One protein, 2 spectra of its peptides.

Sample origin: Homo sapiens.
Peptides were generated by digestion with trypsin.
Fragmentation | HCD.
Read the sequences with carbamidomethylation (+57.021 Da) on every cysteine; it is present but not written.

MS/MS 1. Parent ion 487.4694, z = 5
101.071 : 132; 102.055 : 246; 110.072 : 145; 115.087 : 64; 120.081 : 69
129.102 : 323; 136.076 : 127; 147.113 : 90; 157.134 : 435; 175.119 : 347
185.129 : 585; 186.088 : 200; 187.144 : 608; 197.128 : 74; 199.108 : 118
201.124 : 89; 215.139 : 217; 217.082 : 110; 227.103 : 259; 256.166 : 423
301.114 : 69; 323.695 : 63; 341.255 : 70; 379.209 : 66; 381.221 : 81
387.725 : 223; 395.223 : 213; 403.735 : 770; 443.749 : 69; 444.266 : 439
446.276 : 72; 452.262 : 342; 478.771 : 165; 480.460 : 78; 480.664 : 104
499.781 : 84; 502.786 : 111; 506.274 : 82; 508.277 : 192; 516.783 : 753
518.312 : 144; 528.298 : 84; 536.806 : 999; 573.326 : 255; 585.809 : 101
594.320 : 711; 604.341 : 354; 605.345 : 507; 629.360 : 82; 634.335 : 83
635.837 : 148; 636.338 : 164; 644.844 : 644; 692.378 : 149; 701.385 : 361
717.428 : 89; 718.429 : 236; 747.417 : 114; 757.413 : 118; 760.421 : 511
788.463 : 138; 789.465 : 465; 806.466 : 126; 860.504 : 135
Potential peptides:
1) KKIHNANPELTDGQIQAMLRR (confident, 99%)
Annotated peaks: imm(Q) 101.071; imm(E) 102.055; imm(H) 110.072; b2++ 129.102; y1 175.119; internal NA 186.088; internal LT-CO 187.144; internal LT-H2O 197.128; internal PE-CO 199.108; internal LT 215.139; internal TD 217.082; internal PE 227.103; internal DGQ 301.114; y5++ 323.695; y6-NH3++ 379.209; y6++ 387.725; b7-NH3++ 395.223; b7++ 403.735; b8-NH3++ 443.749; y7++ 444.266; b8++ 452.262; y8-NH3++ 499.781; b9++ 516.783; y9-NH3++ 528.298; y9++ 536.806; b10++ 573.326; y10-NH3++ 585.809; y10++ 594.320; y5-NH3 629.360; y11-H2O++ 635.837; y11-H2O++ 13C 636.338; y11++ 644.844; y12-H2O++ 692.378; y12++ 701.385; y6-NH3 757.413; b7 806.466

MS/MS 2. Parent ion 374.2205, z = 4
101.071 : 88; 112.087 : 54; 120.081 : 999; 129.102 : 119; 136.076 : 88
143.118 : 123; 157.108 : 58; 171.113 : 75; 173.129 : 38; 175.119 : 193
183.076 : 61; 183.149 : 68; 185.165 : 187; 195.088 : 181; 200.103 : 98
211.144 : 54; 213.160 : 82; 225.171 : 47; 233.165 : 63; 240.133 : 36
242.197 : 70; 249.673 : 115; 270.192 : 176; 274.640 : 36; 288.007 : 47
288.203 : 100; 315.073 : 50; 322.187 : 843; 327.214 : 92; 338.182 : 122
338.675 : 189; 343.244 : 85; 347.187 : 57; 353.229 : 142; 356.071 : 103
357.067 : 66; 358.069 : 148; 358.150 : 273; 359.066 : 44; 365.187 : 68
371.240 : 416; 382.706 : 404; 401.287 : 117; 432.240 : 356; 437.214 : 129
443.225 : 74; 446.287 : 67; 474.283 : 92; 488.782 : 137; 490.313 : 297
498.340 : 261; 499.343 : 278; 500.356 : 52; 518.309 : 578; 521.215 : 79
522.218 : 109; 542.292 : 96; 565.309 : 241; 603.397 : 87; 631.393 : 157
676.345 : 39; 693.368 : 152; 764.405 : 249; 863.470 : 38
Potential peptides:
1) RLTFLVAQKDFR (confident, 99%)
Annotated peaks: imm(Q) 101.071; imm(R-NH3) 112.087; imm(F) 120.081; internal VA-CO 143.118; y1-H2O 157.108; internal VA 171.113; y1 175.119; internal LV-CO 185.165; internal AQ 200.103; internal LV 213.160; a2 242.197; b2 270.192; y2 322.187; y5-H2O++ 338.182; y5-NH3++ 338.675; a3 343.244; y5++ 347.187; b3-H2O 353.229; b3 371.240; y6++ 382.706; y7++ 432.240; y3 437.214; internal AQKD 443.225; y8++ 488.782; a4 490.313; b4 518.309; y4 565.309; a5 603.397; b5 631.393; y5-NH3 676.345; y5 693.368; y6 764.405; y7 863.470

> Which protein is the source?
Acetyl-CoA carboxylase 1 (ACACA, Q13085).